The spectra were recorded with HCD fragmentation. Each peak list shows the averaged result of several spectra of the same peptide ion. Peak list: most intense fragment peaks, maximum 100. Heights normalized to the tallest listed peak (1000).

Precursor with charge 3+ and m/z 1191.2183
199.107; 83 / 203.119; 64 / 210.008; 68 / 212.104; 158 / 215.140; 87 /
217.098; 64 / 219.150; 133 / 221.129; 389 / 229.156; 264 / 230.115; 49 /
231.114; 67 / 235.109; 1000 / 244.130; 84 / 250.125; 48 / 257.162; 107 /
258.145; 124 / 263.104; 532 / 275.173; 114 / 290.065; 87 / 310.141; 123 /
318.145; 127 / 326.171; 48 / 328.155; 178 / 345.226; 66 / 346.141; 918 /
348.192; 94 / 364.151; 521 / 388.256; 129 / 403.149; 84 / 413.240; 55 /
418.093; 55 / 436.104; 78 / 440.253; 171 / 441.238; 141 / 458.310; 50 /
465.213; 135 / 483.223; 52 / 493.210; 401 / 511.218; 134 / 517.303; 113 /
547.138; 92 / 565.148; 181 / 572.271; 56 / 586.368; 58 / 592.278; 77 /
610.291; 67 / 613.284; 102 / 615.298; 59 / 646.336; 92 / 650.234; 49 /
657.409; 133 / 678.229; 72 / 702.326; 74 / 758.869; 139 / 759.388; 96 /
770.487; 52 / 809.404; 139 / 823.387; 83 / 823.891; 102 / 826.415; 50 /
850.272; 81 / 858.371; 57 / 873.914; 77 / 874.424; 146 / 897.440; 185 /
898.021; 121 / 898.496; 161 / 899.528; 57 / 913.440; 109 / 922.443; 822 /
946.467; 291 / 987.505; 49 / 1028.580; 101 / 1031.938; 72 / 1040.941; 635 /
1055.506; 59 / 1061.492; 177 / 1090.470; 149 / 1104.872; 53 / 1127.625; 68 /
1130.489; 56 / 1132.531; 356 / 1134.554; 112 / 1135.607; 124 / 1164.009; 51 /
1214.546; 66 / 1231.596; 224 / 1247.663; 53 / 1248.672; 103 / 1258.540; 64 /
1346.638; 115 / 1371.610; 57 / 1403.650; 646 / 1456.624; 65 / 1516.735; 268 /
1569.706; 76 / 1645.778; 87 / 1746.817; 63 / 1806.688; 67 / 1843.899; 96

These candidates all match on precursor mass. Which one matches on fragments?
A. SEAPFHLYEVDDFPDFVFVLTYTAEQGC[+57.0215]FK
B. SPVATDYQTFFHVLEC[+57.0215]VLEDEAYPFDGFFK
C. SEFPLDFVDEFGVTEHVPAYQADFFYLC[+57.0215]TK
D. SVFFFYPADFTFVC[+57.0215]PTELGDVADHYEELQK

Option D. Matched fragment ions of the b and y series: 3 for A, 4 for B, 1 for C and 20 for D.

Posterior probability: 0.98
What each peak is: 346.14 [internal DFT-H2O] | 922.44 [y16²⁺] | 1403.65 [y12] | 364.15 [internal DFT] | 1132.53 [y9] | 946.47 [y7] | 1516.74 [y13] | 1231.60 [y10] | 328.16 [internal PTE] | 1061.49 [y8] | 874.42 [y15²⁺ 13C] | 441.24 [internal PTEL] | 758.87 [y13²⁺] | 809.40 [y6] | 511.22 [internal DFTF] | 388.26 [y3] | 258.15 [y2-NH3] | 310.14 [internal PTE-H2O] | 1346.64 [y11] | 275.17 [y2] | 517.30 [y4] | 913.44 [y16-H2O²⁺] | 257.16 [y2-H2O] | 613.28 [internal PTELGD] | 823.89 [y14²⁺ 13C] | 1843.90 [y16] | 348.19 [internal TFV] | 646.34 [y5] | 1645.78 [y14] | 823.39 [y14²⁺] | 873.91 [y15²⁺] | 702.33 [y12²⁺] | 1746.82 [y15]